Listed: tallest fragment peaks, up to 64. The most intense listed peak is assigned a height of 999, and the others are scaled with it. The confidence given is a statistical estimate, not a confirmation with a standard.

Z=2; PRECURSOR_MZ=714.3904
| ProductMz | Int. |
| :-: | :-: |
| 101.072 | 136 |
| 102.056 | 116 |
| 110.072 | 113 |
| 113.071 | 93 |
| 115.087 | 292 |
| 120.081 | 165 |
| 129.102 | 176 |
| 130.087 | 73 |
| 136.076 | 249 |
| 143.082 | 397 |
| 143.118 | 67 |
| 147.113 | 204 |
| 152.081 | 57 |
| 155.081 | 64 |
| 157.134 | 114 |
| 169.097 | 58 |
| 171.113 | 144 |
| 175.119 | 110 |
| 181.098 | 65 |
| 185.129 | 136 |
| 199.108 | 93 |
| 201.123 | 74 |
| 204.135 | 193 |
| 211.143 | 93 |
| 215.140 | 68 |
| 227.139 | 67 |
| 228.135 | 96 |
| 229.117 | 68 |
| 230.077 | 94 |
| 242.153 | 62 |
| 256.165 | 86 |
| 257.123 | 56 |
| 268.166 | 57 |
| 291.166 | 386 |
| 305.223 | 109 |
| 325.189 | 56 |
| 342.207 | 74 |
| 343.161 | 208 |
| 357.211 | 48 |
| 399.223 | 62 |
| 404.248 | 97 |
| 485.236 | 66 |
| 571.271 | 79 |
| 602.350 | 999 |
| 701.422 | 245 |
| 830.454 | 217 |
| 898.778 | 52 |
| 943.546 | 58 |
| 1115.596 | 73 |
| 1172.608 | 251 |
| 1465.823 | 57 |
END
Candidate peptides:
1. AALGGDLEVPTLSGK | 99%
Modifications: none
Elemental formula: C62H106N16O22
Calculated mass: 1426.7668 Da
Explained intensity: 75%
Bond coverage: 11 of 14
Precursor neutral mass: 1426.766 Da
Peptide ends: one end was not made by the enzyme
Order not shown by the fragments: G5-D6, P10-T11
Fragment ions: 102.056 [Imm-E], 115.087 [a2], 129.102 [y1-H2O], 130.087 [y1-NH3], 143.082 [b2], 143.118 [internal-LG-CO], 147.113 [y1], 157.134 [internal-AL-CO], 171.113 [internal-LG], 181.098 [internal-PT-H2O], 185.129 [internal-AL], 199.108 [internal-PT], 201.123 [internal-LS], 204.135 [y2], 215.140 [internal-TL], 228.135 [internal-LGG], 229.117 [internal-DL], 230.077 [internal-GGD], 256.165 [b3], 291.166 [y3], 342.207 [y7-H2O++], 343.161 [internal-LGGD], 399.223 [internal-PTLS], 404.248 [y4], 485.236 [b6], 602.350 [y6], 701.422 [y7], 830.454 [y8], 943.546 [y9], 1115.596 [y11], 1172.608 [y12]

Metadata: Organism: Cupriavidus necator H16. The proteins had been digested by trypsin. Instrument: Q Exactive HF. Charge deconvolution was applied to those fragments whose charge was readable.